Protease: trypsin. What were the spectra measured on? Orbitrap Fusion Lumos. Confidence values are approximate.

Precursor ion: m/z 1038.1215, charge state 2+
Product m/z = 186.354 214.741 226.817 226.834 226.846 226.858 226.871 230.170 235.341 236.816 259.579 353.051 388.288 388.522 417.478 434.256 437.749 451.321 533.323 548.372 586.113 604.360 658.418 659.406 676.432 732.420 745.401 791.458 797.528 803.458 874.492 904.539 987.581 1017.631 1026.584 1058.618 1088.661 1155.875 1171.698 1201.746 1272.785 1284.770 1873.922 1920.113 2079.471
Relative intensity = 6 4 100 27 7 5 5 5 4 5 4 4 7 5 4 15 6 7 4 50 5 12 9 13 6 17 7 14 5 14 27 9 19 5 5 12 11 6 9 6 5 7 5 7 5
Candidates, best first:
1) [+304.2071]-EVAQAAIALIDQPK[+304.2071] [0.99]
Molecular formula: C81[13C]14H161N19[15N]4O27
Calculated monoisotopic mass: 2074.2283 Da
Error: +0.1 ppm
Backbone bonds with an ion: 13 of 13
Measured neutral mass: 2074.228 Da
Residues whose order the peaks leave open: none
Interpreted peaks:
ion	m/z
b1	434.256
y1	451.321
b2	533.323
y2	548.372
b3	604.360
y3-H2O	658.418
y3-NH3	659.406
y3	676.432
b4	732.420
y4	791.458
b5	803.458
b6	874.492
y5	904.539
b7	987.581
y6	1017.631
b8	1058.618
y7	1088.661
b9	1171.698
y8	1201.746
y9	1272.785
b10	1284.770